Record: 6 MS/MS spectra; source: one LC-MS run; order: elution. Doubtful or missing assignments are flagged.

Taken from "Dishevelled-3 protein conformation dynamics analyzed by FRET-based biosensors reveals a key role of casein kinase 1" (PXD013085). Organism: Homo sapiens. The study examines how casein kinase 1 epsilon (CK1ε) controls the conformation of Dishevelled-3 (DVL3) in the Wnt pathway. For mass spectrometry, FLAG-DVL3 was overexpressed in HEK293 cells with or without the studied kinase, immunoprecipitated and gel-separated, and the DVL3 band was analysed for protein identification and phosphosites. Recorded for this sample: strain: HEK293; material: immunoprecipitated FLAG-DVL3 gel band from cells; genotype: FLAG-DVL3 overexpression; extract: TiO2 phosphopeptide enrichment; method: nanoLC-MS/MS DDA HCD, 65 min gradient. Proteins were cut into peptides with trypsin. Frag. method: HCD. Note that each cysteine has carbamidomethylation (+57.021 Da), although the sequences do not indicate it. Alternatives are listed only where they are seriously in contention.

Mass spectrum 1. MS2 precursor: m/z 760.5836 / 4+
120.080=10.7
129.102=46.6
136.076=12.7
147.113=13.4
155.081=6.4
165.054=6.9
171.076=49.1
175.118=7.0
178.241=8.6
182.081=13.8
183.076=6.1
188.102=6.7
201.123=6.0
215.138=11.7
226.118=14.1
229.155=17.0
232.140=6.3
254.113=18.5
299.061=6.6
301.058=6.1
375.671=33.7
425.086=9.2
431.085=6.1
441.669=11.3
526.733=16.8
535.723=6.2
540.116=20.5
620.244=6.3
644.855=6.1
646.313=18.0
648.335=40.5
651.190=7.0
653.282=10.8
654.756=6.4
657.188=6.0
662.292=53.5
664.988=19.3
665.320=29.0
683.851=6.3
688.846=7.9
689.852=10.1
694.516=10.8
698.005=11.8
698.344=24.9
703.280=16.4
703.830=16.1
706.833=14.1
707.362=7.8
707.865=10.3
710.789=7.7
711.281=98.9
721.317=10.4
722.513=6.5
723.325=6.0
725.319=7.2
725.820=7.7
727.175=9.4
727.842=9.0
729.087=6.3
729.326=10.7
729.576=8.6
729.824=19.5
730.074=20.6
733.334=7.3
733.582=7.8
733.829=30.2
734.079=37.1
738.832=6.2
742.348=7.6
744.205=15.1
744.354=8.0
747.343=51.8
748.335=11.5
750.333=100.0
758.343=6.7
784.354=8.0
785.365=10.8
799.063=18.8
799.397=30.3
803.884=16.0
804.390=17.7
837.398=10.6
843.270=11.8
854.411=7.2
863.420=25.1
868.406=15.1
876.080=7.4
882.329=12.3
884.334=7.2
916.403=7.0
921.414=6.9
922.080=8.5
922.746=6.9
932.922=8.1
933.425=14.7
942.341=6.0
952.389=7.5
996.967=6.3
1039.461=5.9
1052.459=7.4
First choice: S[Phospho]MDDDFGVVKEEISDDNAKLPCFNGR isolated at M+1 (90%)
Interpreted peaks: y6 (750.333) | y13^2 (747.343) | y6^2 (375.671) | y21^3 isotope (799.397) | y17^3 isotope (665.320) | y7 (863.420) | y18^3 isotope (698.344) | y17^3 (664.988) | y21^3 (799.063) | y11^2 (646.313) | y14^2 isotope (804.390) | y12^2 (703.830) | y14^2 (803.884) | y15^2 (868.406) | y16^2 isotope (933.425) | y18^3 (698.005) | y5 (653.282) | immonium F (120.080) | y22^3 (837.398) | y16^2 (932.922) | y1 (175.118) | y17^2 (996.967) | y2 (232.140) | y13-NH3^2 (738.832) | b19-H3PO4^2 (1039.461)

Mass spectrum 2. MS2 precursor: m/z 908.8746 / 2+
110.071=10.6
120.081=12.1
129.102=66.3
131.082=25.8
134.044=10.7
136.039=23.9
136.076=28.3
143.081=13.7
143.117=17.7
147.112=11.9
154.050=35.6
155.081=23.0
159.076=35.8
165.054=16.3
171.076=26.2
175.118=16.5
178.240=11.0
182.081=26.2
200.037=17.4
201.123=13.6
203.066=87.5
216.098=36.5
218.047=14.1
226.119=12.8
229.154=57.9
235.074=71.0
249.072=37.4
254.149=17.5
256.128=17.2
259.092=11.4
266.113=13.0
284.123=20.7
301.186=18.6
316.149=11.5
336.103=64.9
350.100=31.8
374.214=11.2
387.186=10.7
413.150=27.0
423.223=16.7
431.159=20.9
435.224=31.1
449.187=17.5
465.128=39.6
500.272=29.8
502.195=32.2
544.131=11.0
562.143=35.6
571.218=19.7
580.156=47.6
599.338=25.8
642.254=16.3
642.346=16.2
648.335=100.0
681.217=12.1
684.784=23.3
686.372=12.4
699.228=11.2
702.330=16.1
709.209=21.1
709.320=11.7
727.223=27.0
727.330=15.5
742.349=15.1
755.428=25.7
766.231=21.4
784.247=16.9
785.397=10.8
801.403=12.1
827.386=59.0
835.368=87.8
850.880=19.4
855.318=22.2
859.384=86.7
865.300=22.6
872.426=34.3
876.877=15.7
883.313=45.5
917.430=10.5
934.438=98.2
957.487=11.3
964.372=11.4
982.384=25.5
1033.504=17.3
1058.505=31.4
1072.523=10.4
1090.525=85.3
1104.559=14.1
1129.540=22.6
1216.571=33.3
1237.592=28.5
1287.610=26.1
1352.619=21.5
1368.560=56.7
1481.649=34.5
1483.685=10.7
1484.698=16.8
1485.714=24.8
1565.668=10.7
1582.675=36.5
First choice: SM[Oxidation]DDDFGVVKEEISDD (99%)
Interpreted peaks: y8 (934.438) | y7 (835.368) | y10 (1090.525) | b2 (235.074) | y3 (336.103) | b12 (1368.560) | b5 (580.156) | b8 (883.313) | b4 (465.128) | y2 (249.072) | y14 (1582.675) | b5-H2O (562.143) | b13 (1481.649) | b3 (350.100) | internal KEEI (500.272) | y11 (1237.592) | b6 (727.223) | b2-CH4SO (171.076) | b9 (982.384) | b12^2 (684.784) | b8-H2O (865.300) | a8 (855.318) | y12 (1352.619) | b7-H2O (766.231) | b6-H2O (709.209) | y4 (449.187) | y9 (1033.504) | b7 (784.247) | parent-CH4SO^2 (876.877) | immonium F (120.081) | internal ISD (316.149) | b9-H2O (964.372) | a6 (699.228) | y1 (134.044) | internal KEE (387.186) | y10-H2O (1072.523)

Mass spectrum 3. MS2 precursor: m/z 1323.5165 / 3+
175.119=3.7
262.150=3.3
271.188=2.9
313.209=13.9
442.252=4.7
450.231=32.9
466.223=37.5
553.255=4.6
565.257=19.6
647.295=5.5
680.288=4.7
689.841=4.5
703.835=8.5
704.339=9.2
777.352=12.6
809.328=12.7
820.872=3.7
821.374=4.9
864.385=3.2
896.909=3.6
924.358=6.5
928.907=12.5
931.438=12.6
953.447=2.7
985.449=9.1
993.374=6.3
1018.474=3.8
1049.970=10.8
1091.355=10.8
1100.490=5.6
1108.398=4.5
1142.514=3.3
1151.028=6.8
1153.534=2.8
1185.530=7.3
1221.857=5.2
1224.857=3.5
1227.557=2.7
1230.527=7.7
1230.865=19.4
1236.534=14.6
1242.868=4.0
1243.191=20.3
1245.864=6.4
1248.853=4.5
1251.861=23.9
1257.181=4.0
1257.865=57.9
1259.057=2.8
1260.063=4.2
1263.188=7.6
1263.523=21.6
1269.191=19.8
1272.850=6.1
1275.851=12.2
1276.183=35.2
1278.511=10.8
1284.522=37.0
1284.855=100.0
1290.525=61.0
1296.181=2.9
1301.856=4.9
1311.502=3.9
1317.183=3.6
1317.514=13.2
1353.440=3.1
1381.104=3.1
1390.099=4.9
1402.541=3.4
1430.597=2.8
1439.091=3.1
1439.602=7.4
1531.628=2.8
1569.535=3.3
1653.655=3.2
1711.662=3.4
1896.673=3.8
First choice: RREPGGYDSSSTLM[Oxidation]SSELETTS[Phospho]FFDS[Phospho]DEDDSTSR isolated at M+1 (90%) / RREPGGYDSSSTLM[Oxidation]SSELETT[Phospho]SFFDS[Phospho]DEDDSTSR isolated at M+1 (5%)
Interpreted peaks for the leading candidate: parent-H3PO4^3 (1290.525) | b8^2 (466.223) | y4 (450.231) | y5 (565.257) | b2 (313.209) | parent-NH3^3 (1317.514) | y7 (809.328) | b8 (931.438) | b14^2 (777.352) | b17^2 (928.907) | b19^2 (1049.970) | y9 (1091.355) | b13^2 isotope (704.339) | b18^2 (985.449) | b13^2 (703.835) | b25^2 isotope (1439.602) | b22-H3PO4^2 (1185.530) | b21^2 (1151.028) | y8 (924.358) | y9-H3PO4 (993.374) | b20^2 (1100.490) | b12^2 (647.295) | b25-H3PO4^2 (1390.099) | parent-CH4SO^3 (1301.856) | b15^2 isotope (821.374) | y6 (680.288) | b3 (442.252) | b10^2 (553.255) | y10-H3PO4 (1108.398) | b9 (1018.474) | b15^2 (820.872) | y1 (175.119) | parent-H2O^3 (1317.183) | y12-H3PO4 (1402.541) | y2 (262.150) | y13-H3PO4 (1569.535) | b21-NH3^2 (1142.514) | b16^2 (864.385) | y11 (1353.440) | b25^2 (1439.091) | b23-H3PO4^2 (1259.057) | b25-NH3^2 (1430.597)

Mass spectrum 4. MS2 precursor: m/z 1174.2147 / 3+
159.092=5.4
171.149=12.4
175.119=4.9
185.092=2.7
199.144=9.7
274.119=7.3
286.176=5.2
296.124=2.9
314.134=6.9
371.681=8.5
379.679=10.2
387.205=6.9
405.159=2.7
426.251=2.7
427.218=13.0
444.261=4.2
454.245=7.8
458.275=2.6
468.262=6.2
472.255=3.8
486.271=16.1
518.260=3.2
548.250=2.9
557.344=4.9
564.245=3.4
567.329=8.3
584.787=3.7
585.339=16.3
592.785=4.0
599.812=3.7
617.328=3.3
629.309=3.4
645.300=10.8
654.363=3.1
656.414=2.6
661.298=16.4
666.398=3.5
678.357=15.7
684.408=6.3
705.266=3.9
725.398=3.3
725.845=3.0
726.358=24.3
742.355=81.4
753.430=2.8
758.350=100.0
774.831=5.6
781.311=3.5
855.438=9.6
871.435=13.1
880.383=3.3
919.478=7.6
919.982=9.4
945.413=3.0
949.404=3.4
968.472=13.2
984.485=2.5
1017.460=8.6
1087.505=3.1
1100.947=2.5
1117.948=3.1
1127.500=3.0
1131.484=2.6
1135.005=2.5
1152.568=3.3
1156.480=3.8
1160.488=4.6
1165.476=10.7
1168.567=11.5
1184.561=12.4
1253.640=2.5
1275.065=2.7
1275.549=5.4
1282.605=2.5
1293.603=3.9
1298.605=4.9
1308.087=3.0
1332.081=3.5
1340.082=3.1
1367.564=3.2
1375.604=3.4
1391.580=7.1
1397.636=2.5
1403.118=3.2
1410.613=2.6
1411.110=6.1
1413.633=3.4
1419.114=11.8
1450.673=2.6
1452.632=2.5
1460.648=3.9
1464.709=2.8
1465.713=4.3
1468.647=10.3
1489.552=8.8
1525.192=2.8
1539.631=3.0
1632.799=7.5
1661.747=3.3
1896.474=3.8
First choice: VVSWLVSAEGSHPDPAPFCADNPSELPPP[Oxidation]M[Oxidation]ER (25%) / VVSWLVSAEGSHPDPAPFCADNPSELPP[Oxidation]PM[Oxidation]ER (25%) / VVSWLVSAEGSHPDPAPFCADNPSELP[Oxidation]PPM[Oxidation]ER (10%) / VVSWLVSAEGSHPDPAPFCADNP[Oxidation]SELPPPM[Oxidation]ER (5%) / another sequence or form (35%)
Interpreted peaks for the leading candidate: y6 (758.350) | y5 (661.298) | b5 (585.339) | internal VSWL (486.271) | y7 (871.435) | y7-H2O^2 (427.218) | y10 (1184.561) | a2 (171.149) | y26^2 (1419.114) | y27^2 (1468.647) | y6^2 (379.679) | b2 (199.144) | b5-H2O (567.329) | b4-H2O (454.245) | b16 (1632.799) | internal SW (274.119) | internal PSE (314.134) | internal SWL (387.205) | b6 (684.408) | immonium W (159.092) | y23^2 (1275.549) | b3 (286.176) | y1 (175.119) | a5 (557.344) | y11 (1298.605) | b14 isotope (1465.713) | a4 (444.261) | y10^2 (592.785) | internal PFCADN (705.266) | b4 (472.255) | b6-H2O (666.398) | y25^2 (1375.604) | y12 (1413.633) | y4 (564.245) | y30^2 (1661.747) | y24^2 (1340.082) | y9 (1087.505) | internal PSE-H2O (296.124) | b7-H2O (753.430) | y28^2 (1525.192) | b14 (1464.709) | internal PS (185.092) | internal PFC (405.159) | a6 (656.414) | y20^2 (1135.005)

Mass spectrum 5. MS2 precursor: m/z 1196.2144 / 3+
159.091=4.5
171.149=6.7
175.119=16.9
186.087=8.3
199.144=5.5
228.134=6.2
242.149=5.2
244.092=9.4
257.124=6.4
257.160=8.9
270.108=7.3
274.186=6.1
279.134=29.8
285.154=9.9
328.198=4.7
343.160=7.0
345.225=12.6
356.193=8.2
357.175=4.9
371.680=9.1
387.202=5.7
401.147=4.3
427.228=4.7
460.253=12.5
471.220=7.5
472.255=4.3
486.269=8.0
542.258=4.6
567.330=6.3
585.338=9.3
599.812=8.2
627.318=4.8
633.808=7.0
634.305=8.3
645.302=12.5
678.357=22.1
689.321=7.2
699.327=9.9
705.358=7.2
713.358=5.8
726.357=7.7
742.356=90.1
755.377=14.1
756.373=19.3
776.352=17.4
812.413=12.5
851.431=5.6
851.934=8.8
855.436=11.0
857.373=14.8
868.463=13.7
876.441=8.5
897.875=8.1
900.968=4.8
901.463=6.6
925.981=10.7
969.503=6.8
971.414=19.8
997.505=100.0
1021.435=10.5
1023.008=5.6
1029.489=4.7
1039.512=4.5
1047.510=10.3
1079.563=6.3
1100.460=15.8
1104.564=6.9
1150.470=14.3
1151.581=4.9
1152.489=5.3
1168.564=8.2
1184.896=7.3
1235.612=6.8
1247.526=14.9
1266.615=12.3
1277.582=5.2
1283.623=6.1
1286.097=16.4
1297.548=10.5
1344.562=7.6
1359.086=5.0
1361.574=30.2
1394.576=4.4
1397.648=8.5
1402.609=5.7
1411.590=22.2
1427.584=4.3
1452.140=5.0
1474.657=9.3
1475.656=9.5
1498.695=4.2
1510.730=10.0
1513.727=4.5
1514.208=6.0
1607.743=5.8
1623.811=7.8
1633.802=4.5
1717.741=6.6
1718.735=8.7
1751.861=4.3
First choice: VVSWLVS[Phospho]AEGSHPDPAPFCADNPSELPPPM[Oxidation]ER isolated at M+2 (35%) / VVSWLVSAEGS[Phospho]HPDPAPFCADNPSELPPPM[Oxidation]ER isolated at M+2 (35%) / VVSWLVSAEGS[Phospho]HPDPAPFCADN[Deamidated]PSELPPPM[Oxidation]ER isolated at M+1 (15%) / another sequence or form (15%)
Interpreted peaks for the leading candidate: y6 (742.356) | y6-CH4SO (678.357) | y1 (175.119) | y5 (645.302) | y7 (855.436) | y12^2 (699.327) | b5 (585.338) | y6^2 (371.680) | y10 (1168.564) | y10-CH4SO (1104.564) | a2 (171.149) | b5-H2O (567.330) | b2 (199.144) | y25-NH3^2 (1359.086) | immonium W (159.091) | b4 (472.255)

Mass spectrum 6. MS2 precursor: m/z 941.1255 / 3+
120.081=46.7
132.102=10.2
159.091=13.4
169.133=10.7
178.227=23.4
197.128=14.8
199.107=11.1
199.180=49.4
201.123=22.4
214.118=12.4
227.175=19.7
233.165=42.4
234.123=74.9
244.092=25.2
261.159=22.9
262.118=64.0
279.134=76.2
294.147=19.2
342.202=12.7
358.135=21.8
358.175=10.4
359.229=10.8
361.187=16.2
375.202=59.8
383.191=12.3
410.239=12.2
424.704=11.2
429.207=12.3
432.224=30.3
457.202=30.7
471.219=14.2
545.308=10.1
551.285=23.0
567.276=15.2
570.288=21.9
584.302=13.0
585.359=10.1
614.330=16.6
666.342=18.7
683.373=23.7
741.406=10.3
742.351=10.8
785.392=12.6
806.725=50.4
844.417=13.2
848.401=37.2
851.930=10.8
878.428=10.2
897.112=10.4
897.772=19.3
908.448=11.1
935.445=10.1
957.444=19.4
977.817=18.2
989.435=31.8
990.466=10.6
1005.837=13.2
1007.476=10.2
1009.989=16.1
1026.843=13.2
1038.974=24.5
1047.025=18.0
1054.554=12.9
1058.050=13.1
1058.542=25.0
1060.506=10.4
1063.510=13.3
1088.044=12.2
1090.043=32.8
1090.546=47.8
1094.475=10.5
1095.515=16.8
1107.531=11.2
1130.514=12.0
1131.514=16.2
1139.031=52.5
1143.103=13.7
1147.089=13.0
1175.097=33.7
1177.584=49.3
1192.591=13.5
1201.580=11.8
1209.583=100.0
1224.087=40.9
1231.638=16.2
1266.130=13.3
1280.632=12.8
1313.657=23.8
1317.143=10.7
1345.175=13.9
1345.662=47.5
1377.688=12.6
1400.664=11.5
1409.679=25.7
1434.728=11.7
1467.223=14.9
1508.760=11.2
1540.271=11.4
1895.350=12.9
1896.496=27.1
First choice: NFLGISIVGQS[Phospho]NERGDGGIYIGSIM[Oxidation]K (85%) / another sequence or form (15%)
Interpreted peaks: y12-NH3 (1209.583) | a2 (234.123) | b2 (262.118) | b3 (375.202) | y21^2 (1139.031) | y21-H3PO4^2 isotope (1090.546) | immonium F (120.081) | y23^2 (1224.087) | y23-H3PO4^2 (1175.097) | y21-H3PO4^2 (1090.043) | y18^2 (989.435) | b4 (432.224) | y19^2 (1038.974) | y5 (551.285) | y18-CH4SO^2 (957.444) | y2 (294.147) | y20^2 (1095.515) | b6-H2O (614.330) | y24-H3PO4^2 (1231.638) | y20-CH4SO^2 (1063.510) | y10 (1054.554) | y24^2 (1280.632) | y21-NH3^2 (1130.514) | b3-NH3 (358.175) | parent-NH3^3 (935.445) | b5 (545.308)